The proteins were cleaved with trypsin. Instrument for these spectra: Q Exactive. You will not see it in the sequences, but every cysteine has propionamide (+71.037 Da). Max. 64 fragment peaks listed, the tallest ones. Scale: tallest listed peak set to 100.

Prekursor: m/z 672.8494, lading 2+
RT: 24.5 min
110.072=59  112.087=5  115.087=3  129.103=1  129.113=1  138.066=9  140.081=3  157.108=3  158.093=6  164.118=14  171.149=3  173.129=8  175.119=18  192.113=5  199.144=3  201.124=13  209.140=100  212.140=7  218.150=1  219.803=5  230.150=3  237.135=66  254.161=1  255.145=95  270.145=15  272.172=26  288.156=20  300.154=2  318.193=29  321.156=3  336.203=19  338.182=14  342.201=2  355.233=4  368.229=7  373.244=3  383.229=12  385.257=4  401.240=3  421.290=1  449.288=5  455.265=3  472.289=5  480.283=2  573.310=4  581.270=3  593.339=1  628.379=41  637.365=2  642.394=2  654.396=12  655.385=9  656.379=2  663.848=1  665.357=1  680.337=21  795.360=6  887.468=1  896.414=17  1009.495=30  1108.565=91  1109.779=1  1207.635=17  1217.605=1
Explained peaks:
| m/z | ion |
|---|---|
| 175.119 | y1 +R |
| 338.182 | y2 +Y |
| 581.270 | y4 +NE |
| 680.337 | y5 +V |
| 795.360 | y6 +D |
| 896.414 | y7 +T |
| 1009.495 | y8 +I |
| 1108.565 | y9 +V |
| 1207.635 | y10 +V |
| 237.135 | b2 +HV |
| 336.203 | b3 +V |
| 449.288 | b4 +I |
| 665.357 | b6 +TD |
| 157.108 | y1-H2O |
| 158.093 | y1-NH3 |
| 321.156 | y2-NH3 |
| 318.193 | b3-H2O |
| 209.140 | a2 |
| 421.290 | a4 |
| 637.365 | a6 |
| 663.848 | parent-H2O++ |
| 171.149 | int VV-CO |
| 199.144 | int VV |
| 110.072 | Imm-H |
| 112.087 | Imm-R-NH3 |
| 129.113 | Imm-R |
Peptide call: HVVITDVNEYR, very strong
Mods: none
Elemental formula: C59H93N17O19
Precursor error: +0.7 ppm
Explained intensity: 60%
Cleavages seen: 9 of 10
Observed mass: 1343.684 Da
Stretches of unproven order: N8-E9